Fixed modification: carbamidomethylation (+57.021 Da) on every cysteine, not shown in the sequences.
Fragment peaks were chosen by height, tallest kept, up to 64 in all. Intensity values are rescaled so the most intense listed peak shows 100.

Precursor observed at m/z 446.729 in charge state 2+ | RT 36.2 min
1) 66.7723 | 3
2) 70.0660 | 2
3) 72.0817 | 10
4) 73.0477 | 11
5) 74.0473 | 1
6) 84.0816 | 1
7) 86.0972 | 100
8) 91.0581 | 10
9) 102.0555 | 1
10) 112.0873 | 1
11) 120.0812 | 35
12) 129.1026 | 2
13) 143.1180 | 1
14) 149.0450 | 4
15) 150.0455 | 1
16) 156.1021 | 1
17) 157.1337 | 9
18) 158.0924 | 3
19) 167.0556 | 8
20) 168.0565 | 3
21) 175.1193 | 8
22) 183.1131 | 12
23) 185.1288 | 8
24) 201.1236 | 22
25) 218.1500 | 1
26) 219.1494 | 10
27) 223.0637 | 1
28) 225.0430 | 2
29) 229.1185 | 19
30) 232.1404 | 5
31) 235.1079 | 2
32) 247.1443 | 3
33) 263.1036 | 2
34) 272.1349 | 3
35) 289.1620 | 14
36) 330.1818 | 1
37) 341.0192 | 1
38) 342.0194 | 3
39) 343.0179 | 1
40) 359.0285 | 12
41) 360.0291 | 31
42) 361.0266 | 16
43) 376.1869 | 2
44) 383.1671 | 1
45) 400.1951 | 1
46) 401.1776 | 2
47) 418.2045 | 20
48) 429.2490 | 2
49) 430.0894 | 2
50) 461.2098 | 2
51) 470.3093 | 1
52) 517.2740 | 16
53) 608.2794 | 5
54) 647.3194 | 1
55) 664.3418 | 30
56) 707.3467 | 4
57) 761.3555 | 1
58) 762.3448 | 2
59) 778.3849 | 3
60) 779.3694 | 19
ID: LDFVENR, near certain, 99%
Formula: C39H61N11O13
Calculated mass: 891.4450 Da
Share of listed intensity explained: 66%
Bond coverage: 6 of 6
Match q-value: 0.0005
Source protein: Argininosuccinate synthase (argG, A1AZB7)
Residues: 263-269
Observed mass: 891.443 Da
Residues the ladder does not order: none
Annotated peaks: 72.0817 -> imm. V | 86.0972 -> imm. L/I | 102.0555 -> imm. E | 112.0873 -> imm. R-NH3 | 120.0812 -> imm. F | 158.0924 -> y1-NH3 | 175.1193 -> y1 | 201.1236 -> a2 | 219.1494 -> FV-CO internal | 229.1185 -> b2 | 235.1079 -> DF-CO internal | 247.1443 -> FV internal | 263.1036 -> DF internal | 272.1349 -> y2-NH3 | 289.1620 -> y2 | 376.1869 -> b3 | 400.1951 -> y3-H2O | 401.1776 -> y3-NH3 | 418.2045 -> y3 | 517.2740 -> y4 | 647.3194 -> y5-NH3 | 664.3418 -> y5 | 761.3555 -> y6-H2O | 762.3448 -> y6-NH3 | 779.3694 -> y6
Probably mixed in: IAVFNDGR (2+), giving 185.1288 -> b2 | 232.1404 -> y2 | 461.2098 -> y4 | 608.2794 -> y5 | 707.3467 -> y6 | 778.3849 -> y7

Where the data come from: Species sampled: Paracoccus denitrificans PD1222. Recorded for this sample: strain: PD1222; material: cells; time: mid-exponential phase; extract: SDS lysate, tryptic peptides (SP3). Protease used: trypsin. The peptides were measured on Q Exactive.